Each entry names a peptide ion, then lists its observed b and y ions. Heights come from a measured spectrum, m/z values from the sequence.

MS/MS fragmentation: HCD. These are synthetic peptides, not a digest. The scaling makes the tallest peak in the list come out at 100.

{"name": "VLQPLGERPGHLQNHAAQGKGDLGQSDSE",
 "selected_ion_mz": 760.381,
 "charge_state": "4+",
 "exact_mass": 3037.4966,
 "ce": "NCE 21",
 "peak_list": [[148.060, 3, "y1"], [213.160, 16, "b2"], [235.092, 6, "y2"], [341.218, 26, "b3"], [350.119, 1, "y3"], [437.151, 2, "y4"], [438.271, 1, "b4"], [551.355, 1, "b5"], [559.638, 1, "b15^3+"], [583.317, 1, "b16^3+"], [606.996, 1, "b17^3+"], [622.231, 1, "y6"], [649.682, 1, "b18^3+"], [735.316, 1, "y7"], [768.035, 1, "y22^3+"], [806.431, 1, "b23^3+"], [811.050, 1, "y23^3+"], [825.439, 1, "b24^3+"], [830.057, 3, "y24^3+"], [867.752, 1, "y25^3+"], [868.125, 4, "b25^3+"], [874.471, 1, "b16^2+"], [900.102, 100, "y26^3+"], [907.364, 1, "y9"], [935.478, 5, "b27^3+"], [942.789, 17, "y27^3+"], [964.488, 2, "b28^3+"], [980.483, 1, "y28^3+"], [1073.499, 1, "y21^2+"], [1092.480, 1, "y11"], [1220.539, 1, "y12"], [1291.576, 1, "y13"]]}

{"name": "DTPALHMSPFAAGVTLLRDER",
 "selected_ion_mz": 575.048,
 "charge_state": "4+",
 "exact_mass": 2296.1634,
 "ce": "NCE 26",
 "peak_list": [[175.119, 4, "y1"], [217.082, 16, "b2"], [304.162, 14, "y2"], [451.756, 3, "y7^2+"], [482.268, 17, "y13^3+"], [501.291, 3, "y8^2+"], [511.279, 2, "y14^3+"], [529.801, 14, "y9^2+"], [565.320, 16, "y10^2+"], [600.646, 7, "y16^3+"], [600.838, 18, "y11^2+"], [638.340, 5, "y17^3+"], [662.019, 3, "y18^3+"], [674.373, 6, "y12^2+"], [688.374, 3, "y5"], [694.370, 100, "y19^3+"], [722.899, 17, "y13^2+"], [728.053, 2, "y20^3+"], [766.415, 9, "y14^2+"], [831.935, 5, "y15^2+"], [900.465, 4, "y16^2+"]]}

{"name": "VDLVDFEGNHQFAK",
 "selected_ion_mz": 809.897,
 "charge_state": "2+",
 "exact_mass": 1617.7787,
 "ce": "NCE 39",
 "peak_list": [[147.113, 53, "y1"], [215.103, 100, "b2"], [218.150, 17, "y2"], [328.187, 65, "b3"], [365.218, 14, "y3"], [493.277, 18, "y4"], [630.336, 14, "y5"], [801.400, 20, "y7"], [930.443, 8, "y8"], [1077.511, 8, "y9"], [1192.538, 14, "y10"]]}

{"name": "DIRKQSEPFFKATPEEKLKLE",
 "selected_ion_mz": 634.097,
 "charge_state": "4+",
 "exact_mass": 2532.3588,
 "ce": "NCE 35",
 "peak_list": [[148.060, 100, "y1"], [229.118, 17, "b2"], [257.161, 3, "b4^2+"], [261.145, 45, "y2"], [315.713, 6, "y5^2+"], [321.190, 15, "b5^2+"], [329.190, 8, "y8^3+"], [364.706, 10, "b6^2+"], [380.234, 11, "y6^2+"], [385.219, 22, "b3"], [389.239, 35, "y3"], [429.227, 36, "b7^2+"], [477.754, 14, "b8^2+"], [483.261, 6, "b12^3+"], [493.282, 62, "y8^2+"], [502.324, 20, "y4"], [513.314, 21, "b4"], [516.944, 10, "b13^3+"], [527.296, 4, "y13^3+"], [543.806, 9, "y9^2+"], [551.288, 19, "b9^2+"], [559.647, 49, "y14^3+"], [579.324, 15, "y10^2+"], [624.822, 22, "b10^2+"], [630.419, 15, "y5"], [641.373, 12, "b5"], [643.372, 21, "y11^2+"], [674.358, 10, "y17^3+"], [688.870, 11, "b11^2+"], [716.906, 23, "y12^2+"], [724.388, 19, "b12^2+"], [728.405, 7, "b6"], [758.414, 5, "b19^3+"], [759.461, 13, "y6"], [774.912, 18, "b13^2+"], [790.440, 15, "y13^2+"], [796.109, 7, "b20^3+"], [838.967, 25, "y14^2+"], [857.448, 57, "b7"], [887.960, 7, "b15^2+"], [888.504, 11, "y7"], [952.481, 5, "b16^2+"], [985.556, 26, "y8"], [1086.604, 5, "y9"], [1101.569, 7, "b9"], [1157.641, 9, "y10"], [1248.637, 4, "b10"]]}

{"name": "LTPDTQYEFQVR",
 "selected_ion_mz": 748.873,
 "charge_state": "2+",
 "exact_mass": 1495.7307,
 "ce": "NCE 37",
 "peak_list": [[175.119, 33, "y1"], [215.139, 13, "b2"], [274.187, 11, "y2"], [402.246, 15, "y3"], [549.314, 55, "y4"], [641.807, 6, "y10^2+"], [678.357, 54, "y5"], [692.331, 1, "y11^2+"], [841.420, 100, "y6"], [969.479, 35, "y7"], [1070.526, 66, "y8"], [1185.553, 51, "y9"], [1282.606, 43, "y10"], [1383.654, 1, "y11"]]}

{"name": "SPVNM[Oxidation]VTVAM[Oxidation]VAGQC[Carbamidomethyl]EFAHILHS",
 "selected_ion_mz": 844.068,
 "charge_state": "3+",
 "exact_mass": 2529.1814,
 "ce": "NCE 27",
 "peak_list": [[185.092, 38, "b2"], [243.109, 55, "y2"], [284.160, 32, "b3"], [557.261, 38, "y9^2+"], [606.336, 31, "y5"], [644.307, 38, "b6"], [649.801, 36, "y11^2+"], [685.320, 33, "y12^2+"], [824.441, 34, "y7"], [843.890, 62, "y15^2+"], [893.424, 21, "y16^2+"], [915.460, 39, "b9"], [943.948, 59, "y17^2+"], [993.482, 38, "y18^2+"], [1062.496, 40, "b10"], [1113.515, 69, "y9"], [1124.021, 33, "y20^2+"], [1298.595, 100, "y11"], [1369.632, 50, "y12"], [1468.700, 23, "y13"]]}

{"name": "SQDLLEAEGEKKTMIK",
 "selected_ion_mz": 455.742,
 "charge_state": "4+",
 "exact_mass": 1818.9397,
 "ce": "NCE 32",
 "peak_list": [[147.113, 36, "y1"], [216.098, 35, "b2"], [246.646, 1, "y4^2+"], [260.197, 14, "y2"], [310.694, 1, "y5^2+"], [312.185, 1, "y8^3+"], [331.125, 100, "b3"], [374.741, 7, "y6^2+"], [378.878, 5, "y10^3+"], [391.237, 4, "y3"], [439.262, 1, "y7^2+"], [444.209, 42, "b4"], [459.587, 2, "y12^3+"], [467.773, 43, "y8^2+"], [492.285, 11, "y4"], [497.281, 1, "y13^3+"], [532.294, 28, "y9^2+"], [557.293, 13, "b5"], [567.813, 80, "y10^2+"], [620.380, 13, "y5"], [632.334, 61, "y11^2+"], [686.336, 3, "b6"], [688.876, 31, "y12^2+"], [745.418, 1, "y13^2+"], [748.475, 9, "y6"], [837.424, 1, "b15^2+"], [877.518, 2, "y7"], [934.539, 11, "y8"], [1063.582, 3, "y9"], [1134.619, 2, "y10"]]}

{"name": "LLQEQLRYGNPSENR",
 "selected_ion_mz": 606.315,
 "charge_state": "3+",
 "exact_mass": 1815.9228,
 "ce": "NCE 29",
 "peak_list": [[175.119, 2, "y1"], [227.175, 14, "b2"], [289.162, 3, "y2"], [301.648, 8, "y5^2+"], [355.234, 4, "b3"], [505.237, 1, "y4"], [546.763, 10, "y9^2+"], [602.289, 12, "y5"], [603.305, 12, "y10^2+"], [667.334, 15, "y11^2+"], [731.855, 46, "y12^2+"], [795.885, 100, "y13^2+"], [852.427, 23, "y14^2+"], [936.417, 1, "y8"]]}

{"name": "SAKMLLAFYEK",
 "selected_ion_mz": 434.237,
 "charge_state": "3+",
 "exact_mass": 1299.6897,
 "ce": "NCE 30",
 "peak_list": [[147.113, 30, "y1"], [159.076, 7, "b2"], [220.113, 3, "y3^2+"], [266.152, 1, "b5^2+"], [276.155, 41, "y2"], [287.171, 14, "b3"], [293.647, 13, "y4^2+"], [329.166, 1, "y5^2+"], [358.212, 8, "b7^2+"], [418.212, 37, "b4"], [439.219, 77, "y3"], [513.278, 7, "b9^2+"], [531.296, 100, "b5"], [586.287, 72, "y4"], [644.380, 34, "b6"], [657.324, 87, "y5"], [715.417, 12, "b7"], [770.408, 14, "y6"], [883.492, 1, "y7"], [1014.533, 2, "y8"]]}

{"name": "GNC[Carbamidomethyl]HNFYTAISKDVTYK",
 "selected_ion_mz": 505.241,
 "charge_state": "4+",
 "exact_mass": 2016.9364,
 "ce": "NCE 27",
 "peak_list": [[147.113, 23, "y1"], [172.072, 14, "b2"], [310.176, 8, "y2"], [375.877, 7, "y10^3+"], [411.224, 6, "y3"], [420.727, 12, "y7^2+"], [477.269, 45, "y8^2+"], [510.292, 11, "y4"], [512.787, 46, "y9^2+"], [562.954, 9, "y14^3+"], [563.311, 100, "y10^2+"], [616.298, 59, "y15^3+"], [625.319, 15, "y5"], [644.843, 41, "y11^2+"], [654.312, 6, "y16^3+"], [718.377, 5, "y12^2+"], [730.273, 11, "b6"], [753.414, 11, "y6"], [840.446, 38, "y7"], [893.336, 7, "b7"], [953.530, 12, "y8"]]}

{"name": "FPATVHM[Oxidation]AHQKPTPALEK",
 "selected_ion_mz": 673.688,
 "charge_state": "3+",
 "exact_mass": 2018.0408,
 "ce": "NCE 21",
 "peak_list": [[147.113, 18, "y1"], [245.128, 42, "b2"], [276.155, 8, "y2"], [316.166, 19, "b3"], [417.213, 16, "b4"], [504.740, 7, "b9^2+"], [506.295, 14, "y9^2+"], [516.282, 21, "b5"], [568.769, 18, "b10^2+"], [574.825, 5, "y10^2+"], [610.343, 8, "y11^2+"], [632.816, 71, "b11^2+"], [653.341, 12, "b6"], [683.861, 21, "y12^2+"], [731.867, 5, "b13^2+"], [752.390, 71, "y13^2+"], [755.430, 50, "y7"], [801.925, 32, "y14^2+"], [852.448, 50, "y15^2+"], [872.454, 15, "b16^2+"], [883.525, 9, "y8"], [887.967, 100, "y16^2+"], [936.493, 15, "y17^2+"], [936.975, 39, "b17^2+"], [1008.472, 8, "b9"]]}